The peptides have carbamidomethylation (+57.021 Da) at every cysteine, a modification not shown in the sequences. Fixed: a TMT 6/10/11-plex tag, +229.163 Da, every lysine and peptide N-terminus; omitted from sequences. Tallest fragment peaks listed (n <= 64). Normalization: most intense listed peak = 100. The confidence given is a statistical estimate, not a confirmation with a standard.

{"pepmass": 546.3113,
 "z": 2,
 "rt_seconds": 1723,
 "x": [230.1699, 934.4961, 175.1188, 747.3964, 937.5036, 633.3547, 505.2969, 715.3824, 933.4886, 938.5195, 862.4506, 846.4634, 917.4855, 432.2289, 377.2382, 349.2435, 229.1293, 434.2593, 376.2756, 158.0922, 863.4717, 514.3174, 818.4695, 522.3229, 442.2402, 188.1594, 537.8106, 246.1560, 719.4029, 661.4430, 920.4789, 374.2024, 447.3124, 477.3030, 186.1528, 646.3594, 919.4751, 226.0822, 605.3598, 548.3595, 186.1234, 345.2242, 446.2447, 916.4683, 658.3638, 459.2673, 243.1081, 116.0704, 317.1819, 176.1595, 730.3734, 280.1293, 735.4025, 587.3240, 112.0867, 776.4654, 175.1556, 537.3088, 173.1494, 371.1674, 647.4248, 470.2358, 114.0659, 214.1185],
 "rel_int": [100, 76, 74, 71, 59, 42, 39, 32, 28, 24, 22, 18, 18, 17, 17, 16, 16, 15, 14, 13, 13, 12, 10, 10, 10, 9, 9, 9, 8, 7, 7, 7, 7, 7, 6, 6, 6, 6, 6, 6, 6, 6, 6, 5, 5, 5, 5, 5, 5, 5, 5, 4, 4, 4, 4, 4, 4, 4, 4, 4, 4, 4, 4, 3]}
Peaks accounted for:
m/z 175.1188: y1
m/z 246.1560: y2
m/z 345.2242: y3
m/z 459.2673: y4
m/z 587.3240: y5
m/z 658.3638: y6
m/z 715.3824: y7
m/z 377.2382: b1
m/z 434.2593: b2
m/z 505.2969: b3
m/z 633.3547: b4
m/z 747.3964: b5
m/z 846.4634: b6
m/z 158.0922: y1-NH3
m/z 229.1293: y2-NH3
m/z 442.2402: y4-NH3
m/z 730.3734: b5-NH3
m/z 349.2435: a1
m/z 477.3030: a3
m/z 605.3598: a4
m/z 719.4029: a5
m/z 818.4695: a6
m/z 537.3088: precursor-H2O++
m/z 186.1234: int(NV-CO)
m/z 214.1185: int(NV)
m/z 243.1081: int(QN)
m/z 371.1674: int(GAQN)
m/z 112.0867: R-NH3 immonium
m/z 230.1699: whole tag
Candidates:
1. FGAQNVAR | almost certain, 99%
Mods: only the fixed ones; Theoretical neutral mass: 1090.6086 Da; Precursor mass error: -0.5 ppm; Matched intensity: 56%; Cleavages seen: 7 of 7; Measured neutral mass: 1090.608 Da; Order not shown by the fragments: none

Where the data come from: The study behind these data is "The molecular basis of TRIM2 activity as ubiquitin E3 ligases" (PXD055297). Species in the dataset: Homo sapiens and Mus musculus. Recorded for this sample: method: TMT isobaric labelling, high pH reversed-phase fractionation, nanoLC-MS/MS DDA; fraction: fraction 11. Enzyme: trypsin. The fragmentation method was HCD.